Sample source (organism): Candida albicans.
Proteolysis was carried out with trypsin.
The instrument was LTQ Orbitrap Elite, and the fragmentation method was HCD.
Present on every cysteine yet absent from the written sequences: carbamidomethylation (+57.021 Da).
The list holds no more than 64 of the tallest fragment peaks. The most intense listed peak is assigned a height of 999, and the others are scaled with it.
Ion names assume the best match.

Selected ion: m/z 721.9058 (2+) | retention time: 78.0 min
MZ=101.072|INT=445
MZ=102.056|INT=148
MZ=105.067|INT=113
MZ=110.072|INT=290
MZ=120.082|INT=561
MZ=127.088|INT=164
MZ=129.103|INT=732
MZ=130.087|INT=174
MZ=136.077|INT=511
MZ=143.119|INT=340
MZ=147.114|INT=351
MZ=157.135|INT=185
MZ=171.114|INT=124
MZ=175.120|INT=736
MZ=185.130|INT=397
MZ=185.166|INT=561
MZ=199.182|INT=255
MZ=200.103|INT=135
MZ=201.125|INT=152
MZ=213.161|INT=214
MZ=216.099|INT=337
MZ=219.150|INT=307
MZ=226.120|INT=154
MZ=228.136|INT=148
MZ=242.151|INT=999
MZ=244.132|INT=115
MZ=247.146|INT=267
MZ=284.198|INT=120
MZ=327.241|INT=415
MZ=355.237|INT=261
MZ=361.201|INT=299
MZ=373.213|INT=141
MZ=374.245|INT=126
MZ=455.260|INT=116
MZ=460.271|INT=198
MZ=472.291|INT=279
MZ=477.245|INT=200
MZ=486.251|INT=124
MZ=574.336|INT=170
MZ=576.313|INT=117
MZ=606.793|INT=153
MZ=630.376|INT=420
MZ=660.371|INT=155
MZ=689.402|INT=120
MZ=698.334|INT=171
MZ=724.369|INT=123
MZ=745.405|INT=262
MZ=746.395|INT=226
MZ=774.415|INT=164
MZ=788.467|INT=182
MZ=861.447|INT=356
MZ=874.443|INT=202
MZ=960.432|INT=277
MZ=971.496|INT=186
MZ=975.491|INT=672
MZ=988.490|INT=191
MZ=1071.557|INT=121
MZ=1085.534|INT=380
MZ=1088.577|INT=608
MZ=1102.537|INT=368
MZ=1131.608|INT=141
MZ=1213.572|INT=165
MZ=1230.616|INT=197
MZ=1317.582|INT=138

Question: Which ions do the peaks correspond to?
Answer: 175.120 y1, 472.291 y4, 660.371 y6, 774.415 y7, 861.447 y8, 975.491 y9, 1088.577 y10, 185.130 b2, 242.151 b3, 355.237 b4, 455.260 y4-NH3, 1071.557 y10-NH3, 157.135 a2, 327.241 a4, 284.198 internal GIL

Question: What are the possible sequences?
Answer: IAGILNSNSTPSLR
How sure: 99%
Lower-ranked matches: -

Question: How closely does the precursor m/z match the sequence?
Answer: Taking 721.9017 as the calculated m/z, the error equals +5.6 ppm.